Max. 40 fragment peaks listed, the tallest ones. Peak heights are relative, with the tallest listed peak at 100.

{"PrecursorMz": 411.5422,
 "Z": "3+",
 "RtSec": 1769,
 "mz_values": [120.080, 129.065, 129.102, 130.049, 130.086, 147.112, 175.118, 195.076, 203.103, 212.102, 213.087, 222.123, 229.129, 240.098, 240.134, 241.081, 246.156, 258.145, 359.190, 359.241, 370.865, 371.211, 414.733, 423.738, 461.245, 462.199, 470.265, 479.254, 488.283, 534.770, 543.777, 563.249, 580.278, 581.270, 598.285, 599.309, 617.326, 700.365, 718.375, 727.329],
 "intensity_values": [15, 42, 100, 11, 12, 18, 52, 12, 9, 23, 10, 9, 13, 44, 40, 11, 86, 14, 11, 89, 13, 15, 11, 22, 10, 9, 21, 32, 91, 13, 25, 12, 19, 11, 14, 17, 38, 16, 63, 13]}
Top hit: EQEKTEELAR
Posterior probability: 0.99
Alternatives: none close
Elemental formula: C50H85N15O21 | Theoretical neutral mass: 1231.6044 Da | Precursor error: +0.3 ppm | Cleavages seen: 7 of 9 | Protein's organism: Enterocloster hominis | Residues the ladder does not order: E1-E3
Identified fragments:
m/z 175.12: y1 +R
m/z 246.16: y2 +A
m/z 359.24: y3 +L
m/z 488.28: y4 +E
m/z 617.33: y5 +E
m/z 718.38: y6 +T
m/z 423.74: y7^2+ +K
m/z 229.13: y2-NH3
m/z 599.31: y5-H2O
m/z 700.37: y6-H2O
m/z 414.73: y7-H2O^2+
m/z 479.25: y8-H2O^2+
m/z 543.78: y9-NH3^2+
m/z 240.10: b2-H2O
m/z 241.08: b2-NH3
m/z 598.29: b5-H2O
m/z 727.33: b6-H2O
m/z 240.13: internal EK-H2O
m/z 258.15: internal EK
m/z 359.19: internal EKT

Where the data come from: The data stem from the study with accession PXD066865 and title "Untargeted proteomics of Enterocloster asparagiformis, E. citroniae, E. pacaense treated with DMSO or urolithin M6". Sample conditions: material: cell lysate; treatment: vehicle (DMSO); time: 4 h. Protein digestion was performed with trypsin. Acquisition instrument: Orbitrap Fusion.